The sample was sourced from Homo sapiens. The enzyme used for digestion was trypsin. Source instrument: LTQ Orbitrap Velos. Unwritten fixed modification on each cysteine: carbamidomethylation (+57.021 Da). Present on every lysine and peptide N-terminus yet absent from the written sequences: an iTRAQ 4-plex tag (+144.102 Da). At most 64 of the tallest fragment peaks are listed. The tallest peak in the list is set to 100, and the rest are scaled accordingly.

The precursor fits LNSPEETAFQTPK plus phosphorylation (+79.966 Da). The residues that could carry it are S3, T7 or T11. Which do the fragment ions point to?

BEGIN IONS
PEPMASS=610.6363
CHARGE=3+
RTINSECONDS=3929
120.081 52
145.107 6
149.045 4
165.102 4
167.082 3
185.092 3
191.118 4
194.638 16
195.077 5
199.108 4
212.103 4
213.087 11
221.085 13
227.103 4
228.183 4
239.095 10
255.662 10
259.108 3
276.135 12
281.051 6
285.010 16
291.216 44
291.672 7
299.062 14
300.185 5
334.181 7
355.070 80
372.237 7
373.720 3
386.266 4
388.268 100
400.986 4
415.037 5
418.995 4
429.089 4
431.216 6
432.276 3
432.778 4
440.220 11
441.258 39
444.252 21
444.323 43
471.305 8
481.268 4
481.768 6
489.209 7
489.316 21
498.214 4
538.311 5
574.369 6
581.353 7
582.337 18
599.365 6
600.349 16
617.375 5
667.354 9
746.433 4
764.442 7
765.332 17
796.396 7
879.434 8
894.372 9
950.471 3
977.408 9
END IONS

The fragment evidence, b5 at 765.332 and b6 at 894.372, agrees with S3 but not with T7. What is seen for y3 at 489.316, b5 at 765.332 and b6 at 894.372 fits S3 and does not fit T11. S3 is the site: LNS(+79.97)PEETAFQTPK.

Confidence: firm
Annotation: 388.268 y2, 120.081 immonium F, 291.216 y1, 441.258 b3-H3PO4, 489.316 y3, 765.332 b5, 194.638 y2^2, 600.349 y4-NH3, 276.135 int. FQ, 667.354 b5-H3PO4, 894.372 b6, 977.408 b7-H2O, 471.305 y3-H2O, 796.396 b6-H3PO4, 764.442 y5, 372.237 b2, 599.365 y4-H2O, 300.185 y4-H2O^2, 538.311 b4-H3PO4, 617.375 y4, 227.103 int. PE, 746.433 y5-H2O, 199.108 int. TP, 373.720 y5-H2O^2